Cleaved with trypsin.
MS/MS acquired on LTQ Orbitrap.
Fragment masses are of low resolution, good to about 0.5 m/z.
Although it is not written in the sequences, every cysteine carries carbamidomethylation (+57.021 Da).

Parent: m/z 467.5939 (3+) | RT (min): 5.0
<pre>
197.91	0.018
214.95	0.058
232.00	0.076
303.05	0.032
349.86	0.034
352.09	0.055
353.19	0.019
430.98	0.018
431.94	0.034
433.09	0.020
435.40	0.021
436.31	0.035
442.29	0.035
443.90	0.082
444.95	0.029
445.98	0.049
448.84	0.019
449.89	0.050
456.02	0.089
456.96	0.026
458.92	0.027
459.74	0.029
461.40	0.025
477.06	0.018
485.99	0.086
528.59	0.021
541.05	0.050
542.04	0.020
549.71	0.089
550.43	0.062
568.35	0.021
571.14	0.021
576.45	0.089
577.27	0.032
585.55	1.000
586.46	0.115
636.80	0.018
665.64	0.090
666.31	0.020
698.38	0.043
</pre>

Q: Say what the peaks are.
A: 698.38 is y6, 349.86 is y6^2, 442.29 is y8^2 +GK, 485.99 is y9^2 +S, 549.71 is y10^2 +Q, 585.55 is y11^2 +A, 665.64 is y12^2 +C, 443.90 is y12^3, 232.00 is b2 +AC, 303.05 is b3 +A, 352.09 is b7^2, 576.45 is y11-18^2

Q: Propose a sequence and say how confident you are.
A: ACAQSGKPVNIKK - high

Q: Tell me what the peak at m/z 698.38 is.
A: m/z 698.38 is identified as y6, representing the last 6 residues (PVNIKK), charge 1+.

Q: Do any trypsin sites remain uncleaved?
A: 1, on the C-terminal side of K12.